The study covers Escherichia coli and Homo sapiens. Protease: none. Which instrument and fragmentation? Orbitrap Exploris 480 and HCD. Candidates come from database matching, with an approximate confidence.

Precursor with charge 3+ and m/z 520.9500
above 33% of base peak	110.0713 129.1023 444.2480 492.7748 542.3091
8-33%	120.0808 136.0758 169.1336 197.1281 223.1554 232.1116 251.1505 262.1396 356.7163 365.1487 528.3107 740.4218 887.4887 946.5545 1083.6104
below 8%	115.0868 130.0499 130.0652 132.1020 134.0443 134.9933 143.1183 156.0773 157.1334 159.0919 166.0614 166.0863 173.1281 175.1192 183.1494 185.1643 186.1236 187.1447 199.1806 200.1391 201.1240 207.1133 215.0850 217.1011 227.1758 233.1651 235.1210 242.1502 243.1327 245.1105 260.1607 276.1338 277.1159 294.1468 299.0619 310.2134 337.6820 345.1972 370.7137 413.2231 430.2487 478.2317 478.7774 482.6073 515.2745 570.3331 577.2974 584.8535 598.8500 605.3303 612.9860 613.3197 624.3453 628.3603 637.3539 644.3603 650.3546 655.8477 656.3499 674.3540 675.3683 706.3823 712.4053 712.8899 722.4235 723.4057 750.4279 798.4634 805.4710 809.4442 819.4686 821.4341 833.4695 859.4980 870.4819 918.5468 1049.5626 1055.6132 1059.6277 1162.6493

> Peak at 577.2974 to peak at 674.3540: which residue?
The gap equals 97.0566 and corresponds to proline (P), which has a residue mass of 97.0528.

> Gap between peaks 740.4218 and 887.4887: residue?
Gap 147.0669: phenylalanine (F), residue mass 147.0684.

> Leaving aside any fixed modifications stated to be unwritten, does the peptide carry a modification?
Modifications to report: none.

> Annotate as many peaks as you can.
110.0713 immonium H; 542.3091 b9++; 492.7748 b8++; 444.2480 b7++; 887.4887 b7; 120.0808 immonium F; 136.0758 immonium Y; 232.1116 int. CK; 1083.6104 b9; 262.1396 y2; 223.1554 a2; 251.1505 b2; 365.1487 y3; 740.4218 b6; 197.1281 int. PV; 169.1336 int. PV-CO; 674.3540 y6; 598.8500 b10++; 1055.6132 a9; 478.2317 y4; 859.4980 a7; 650.3546 b11++; 370.7137 b6++; 656.3499 y6-H2O; 655.8477 y11++; 217.1011 int. LC; 515.2745 prec-NH3+++; 245.1105 y2-NH3; 134.0443 y1; 345.1972 int. LCK; 577.2974 y5; 413.2231 int. PVLC; 337.6820 y6++; 310.2134 int. PVL

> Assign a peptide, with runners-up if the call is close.
HLYRGIFPVLCKD [0.99]

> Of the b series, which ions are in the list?
b2, b6, b7, b8, b9, b10 and b11.